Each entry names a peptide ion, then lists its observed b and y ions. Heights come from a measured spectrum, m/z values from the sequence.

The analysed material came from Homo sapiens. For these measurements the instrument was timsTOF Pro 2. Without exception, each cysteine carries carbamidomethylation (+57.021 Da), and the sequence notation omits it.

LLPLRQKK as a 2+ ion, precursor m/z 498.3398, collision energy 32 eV
BEGIN PEAKS
403.27 : 51.71 "y3"
559.37 : 46.95 "y4"
593.41 : 38.09 "b5"
672.45 : 38.09 "y5"
769.50 : 100.00 "y6"
849.57 : 31.98 "b7"
882.59 : 21.77 "y7"
END PEAKS

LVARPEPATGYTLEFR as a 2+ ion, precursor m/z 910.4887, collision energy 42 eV
BEGIN PEAKS
666.39 : 55.18 "b6"
828.43 : 91.36 "y6"
986.49 : 18.97 "y8"
992.55 : 43.12 "b10"
1154.58 : 100.00 "y10"
1155.62 : 36.21 "b11"
END PEAKS

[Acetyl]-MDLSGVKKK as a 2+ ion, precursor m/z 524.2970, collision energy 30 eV
BEGIN PEAKS
275.21 : 33.33 "y2"
289.09 : 46.66 "b2"
402.17 : 51.66 "b3"
403.30 : 52.25 "y3"
489.20 : 36.67 "b4"
502.37 : 16.66 "y4"
559.39 : 55.57 "y5"
646.42 : 100.00 "y6"
759.51 : 25.56 "y7"
874.54 : 48.88 "y8"
END PEAKS

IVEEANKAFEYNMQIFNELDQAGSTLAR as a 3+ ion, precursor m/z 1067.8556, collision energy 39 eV
BEGIN PEAKS
246.16 : 47.83 "y2"
359.24 : 67.38 "y3"
402.22 : 61.96 "y8^2"
460.29 : 52.20 "y4"
471.24 : 10.87 "b4"
516.28 : 13.05 "y10^2"
542.28 : 22.83 "b5"
547.32 : 51.07 "y5"
566.29 : 23.91 "b10^2"
604.34 : 79.35 "y6"
647.82 : 14.14 "b11^2"
675.38 : 52.20 "y7"
704.84 : 56.54 "b12^2"
711.35 : 53.27 "y13^2"
770.36 : 11.96 "b13^2"
784.42 : 13.05 "b7"
803.44 : 22.83 "y8"
834.39 : 100.00 "b14^2"
855.46 : 53.27 "b8"
890.93 : 72.80 "b15^2"
918.46 : 45.65 "y9"
964.47 : 46.73 "b16^2"
1002.53 : 39.14 "b9"
1031.55 : 79.35 "y10"
1036.00 : 52.20 "y18^2"
1086.01 : 27.17 "b18^2"
1131.57 : 32.62 "b10"
1142.55 : 26.10 "b19^2"
1160.59 : 44.56 "y11"
1174.05 : 32.62 "y20^2"
1209.57 : 14.14 "y21^2"
1264.09 : 51.07 "b21^2"
1274.63 : 66.31 "y12"
1299.61 : 54.35 "b22^2"
1328.12 : 64.11 "b23^2"
1366.16 : 11.96 "y24^2"
1371.64 : 42.38 "b24^2"
1408.67 : 25.00 "b12"
1421.70 : 44.56 "y13"
1422.16 : 60.89 "b25^2"
1539.71 : 25.00 "b13"
1544.74 : 25.00 "y27^2"
1662.84 : 56.54 "y15"
1667.77 : 13.05 "b14"
END PEAKS

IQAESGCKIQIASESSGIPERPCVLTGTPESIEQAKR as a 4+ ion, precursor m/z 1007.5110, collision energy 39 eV
BEGIN PEAKS
242.15 : 71.88 "b2"
437.71 : 93.75 "b8^2"
529.29 : 81.25 "y9^2"
658.84 : 75.00 "y12^2"
693.86 : 85.94 "b13^2"
744.44 : 17.19 "y6"
987.49 : 15.62 "b9"
1057.56 : 68.75 "y9"
1084.56 : 65.62 "y19^2"
1316.68 : 37.50 "y12"
1321.17 : 82.81 "y24^2"
1364.68 : 37.50 "y25^2"
1435.21 : 15.62 "b27^2"
1485.74 : 100.00 "b28^2"
1598.78 : 67.19 "b30^2"
END PEAKS

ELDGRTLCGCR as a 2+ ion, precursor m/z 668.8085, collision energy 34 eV
BEGIN PEAKS
335.15 : 12.50 "y2"
552.20 : 58.74 "y4"
571.28 : 32.50 "b5"
665.29 : 60.01 "y5"
766.33 : 36.25 "y6"
785.42 : 58.74 "b7"
945.45 : 100.00 "b8"
1002.47 : 42.50 "b9"
END PEAKS

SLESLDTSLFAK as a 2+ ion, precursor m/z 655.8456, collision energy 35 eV
BEGIN PEAKS
201.12 : 41.80 "b2"
330.17 : 18.03 "b3"
365.22 : 68.02 "y3"
417.20 : 72.95 "b4"
478.30 : 19.68 "y4"
565.33 : 100.00 "y5"
645.31 : 11.47 "b6"
666.38 : 72.12 "y6"
781.41 : 72.95 "y7"
894.49 : 59.81 "y8"
981.53 : 82.76 "y9"
1093.54 : 36.06 "b10"
1110.57 : 76.22 "y10"
1223.65 : 40.99 "y11"
END PEAKS

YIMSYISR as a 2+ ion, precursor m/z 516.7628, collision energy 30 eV
BEGIN PEAKS
375.24 : 22.61 "y3"
408.20 : 34.79 "b3"
495.23 : 43.48 "b4"
538.30 : 10.44 "y4"
625.33 : 50.44 "y5"
658.29 : 34.79 "b5"
756.37 : 100.00 "y6"
771.37 : 31.30 "b6"
869.45 : 33.91 "y7"
END PEAKS